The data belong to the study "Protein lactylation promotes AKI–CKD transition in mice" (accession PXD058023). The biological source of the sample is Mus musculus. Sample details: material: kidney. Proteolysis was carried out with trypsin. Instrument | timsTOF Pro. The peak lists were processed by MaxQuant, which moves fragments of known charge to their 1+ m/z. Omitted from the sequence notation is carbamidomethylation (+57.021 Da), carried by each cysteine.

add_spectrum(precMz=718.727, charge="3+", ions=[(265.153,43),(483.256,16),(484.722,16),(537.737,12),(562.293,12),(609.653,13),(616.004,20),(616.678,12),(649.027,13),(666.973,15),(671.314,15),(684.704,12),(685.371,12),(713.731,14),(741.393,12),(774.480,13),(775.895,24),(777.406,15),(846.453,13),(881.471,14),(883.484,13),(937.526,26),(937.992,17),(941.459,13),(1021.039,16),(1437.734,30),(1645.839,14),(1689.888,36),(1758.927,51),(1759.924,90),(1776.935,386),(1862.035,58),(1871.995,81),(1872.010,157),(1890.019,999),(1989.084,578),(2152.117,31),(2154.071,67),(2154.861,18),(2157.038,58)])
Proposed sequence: LLPHK(+86.04)VFEGNRPTNSIVF [40%]
Precursor neutral mass: 2153.159 Da
Peak annotations:
1890.02 → b16
1989.08 → b17
1776.94 → b15
1872.01 → b16-H2O
1759.92 → b15-NH3
1758.93 → b15-H2O
265.15 → y2
1689.89 → b14
1021.04 → y17^2
777.41 → y7
774.48 → b6
562.29 → y5-NH3